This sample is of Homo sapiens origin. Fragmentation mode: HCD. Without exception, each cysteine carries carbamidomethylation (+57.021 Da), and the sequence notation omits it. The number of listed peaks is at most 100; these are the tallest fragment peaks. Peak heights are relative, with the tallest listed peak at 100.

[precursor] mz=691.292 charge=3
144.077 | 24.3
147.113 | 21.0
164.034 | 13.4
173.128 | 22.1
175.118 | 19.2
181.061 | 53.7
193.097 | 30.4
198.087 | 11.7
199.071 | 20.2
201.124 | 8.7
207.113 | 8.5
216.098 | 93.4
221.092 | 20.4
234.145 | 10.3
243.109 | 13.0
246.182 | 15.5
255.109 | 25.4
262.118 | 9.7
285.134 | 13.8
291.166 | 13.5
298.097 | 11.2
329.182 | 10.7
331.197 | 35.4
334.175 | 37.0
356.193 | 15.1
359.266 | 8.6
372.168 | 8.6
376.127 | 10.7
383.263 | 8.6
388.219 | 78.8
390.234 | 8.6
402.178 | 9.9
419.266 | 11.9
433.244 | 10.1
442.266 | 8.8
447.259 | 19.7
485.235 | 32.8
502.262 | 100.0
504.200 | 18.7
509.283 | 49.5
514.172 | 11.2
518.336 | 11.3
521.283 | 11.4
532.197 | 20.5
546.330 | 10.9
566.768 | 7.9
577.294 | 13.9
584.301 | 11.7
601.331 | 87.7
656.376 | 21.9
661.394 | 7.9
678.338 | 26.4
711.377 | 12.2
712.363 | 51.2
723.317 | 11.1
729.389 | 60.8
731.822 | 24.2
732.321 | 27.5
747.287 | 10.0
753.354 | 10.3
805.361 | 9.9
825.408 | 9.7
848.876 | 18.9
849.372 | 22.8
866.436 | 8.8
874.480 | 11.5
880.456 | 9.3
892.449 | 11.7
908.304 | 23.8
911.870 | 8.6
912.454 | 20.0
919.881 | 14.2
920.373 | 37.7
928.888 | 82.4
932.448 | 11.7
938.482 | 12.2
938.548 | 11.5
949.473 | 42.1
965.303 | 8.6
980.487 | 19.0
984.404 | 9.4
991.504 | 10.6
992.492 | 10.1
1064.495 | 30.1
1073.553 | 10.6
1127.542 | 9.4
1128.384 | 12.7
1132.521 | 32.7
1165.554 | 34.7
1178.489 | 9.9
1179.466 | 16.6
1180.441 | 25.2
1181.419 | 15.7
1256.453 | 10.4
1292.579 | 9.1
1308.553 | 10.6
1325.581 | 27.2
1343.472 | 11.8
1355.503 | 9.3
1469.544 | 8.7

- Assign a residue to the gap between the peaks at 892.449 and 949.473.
  Spacing 57.024 -> glycine (G), residue mass 57.021.

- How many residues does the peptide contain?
  18 residues.

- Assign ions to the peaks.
  y1 (147.11), int GY-28 (193.10), b2-18 (198.09), b2-17 (199.07), b2 (216.10), int GY (221.09), y2 (234.15), int FH (285.13), int HC (298.10), y3 (331.20), y7-18^2 (356.19), int SFH (372.17), b3 (376.13), y4 (388.22), y5-17 (485.24), y5 (502.26), int HCTD (514.17), int CSFH (532.20), y6-17 (584.30), y6 (601.33), y7-18 (711.38), y7-17 (712.36), y7 (729.39), y13^2 (731.82), y13^2 isotope (732.32), b6 (747.29), y14^2 (805.36), y15^2 (848.88), y15^2 isotope (849.37), y8 (892.45), y16-17^2 (920.37), y16^2 (928.89), y9-17 (932.45), y9 (949.47), y17-17^2 (984.40), y10 (1064.50), y11 (1165.55), y12-17 (1308.55), y12 (1325.58), b11 (1343.47)

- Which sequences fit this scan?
  SQCSFHCTDGYQVNGPSK (confidence 0.99)

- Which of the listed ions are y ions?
  y1, y2, y3, y4, y5, y6, y7, y8, y9, y10, y11, y12, y13, y14, y15 and y16.

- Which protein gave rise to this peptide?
  P-selectin (SELP, P16109), residues 224 to 241.